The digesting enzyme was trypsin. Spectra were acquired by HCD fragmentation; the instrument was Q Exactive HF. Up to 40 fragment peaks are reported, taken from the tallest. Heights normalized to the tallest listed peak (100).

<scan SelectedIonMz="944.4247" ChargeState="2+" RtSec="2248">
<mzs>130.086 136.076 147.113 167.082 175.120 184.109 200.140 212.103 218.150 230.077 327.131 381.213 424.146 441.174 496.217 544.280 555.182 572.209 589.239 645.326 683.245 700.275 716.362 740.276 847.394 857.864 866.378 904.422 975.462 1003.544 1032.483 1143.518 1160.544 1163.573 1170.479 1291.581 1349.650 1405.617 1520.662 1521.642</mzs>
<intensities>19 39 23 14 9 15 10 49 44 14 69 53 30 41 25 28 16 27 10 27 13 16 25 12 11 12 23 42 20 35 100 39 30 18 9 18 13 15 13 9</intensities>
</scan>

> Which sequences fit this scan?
{"GVPNDNMQGAGMATYYAK": "99%"}

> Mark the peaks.
130.086: y1-NH3 | 136.076: immonium Y | 147.113: y1 | 184.109: internal-PN-CO | 200.140: y2-H2O | 212.103: internal-PN | 218.150: y2 | 230.077: internal-ND | 327.131: internal-PND | 381.213: y3 | 441.174: internal-PNDN | 544.280: y4 | 645.326: y5 | 700.275: internal-PNDNMQ | 716.362: y6 | 857.864: y16-NH3^2 | 866.378: y16^2 | 904.422: y8 | 975.462: y9 | 1032.483: y10 | 1143.518: y11-NH3 | 1160.544: y11 | 1291.581: y12 | 1405.617: y13 | 1520.662: y14

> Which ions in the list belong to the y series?
y1, y2, y3, y4, y5, y6, y8, y9, y10, y11, y12, y13, y14 and y16.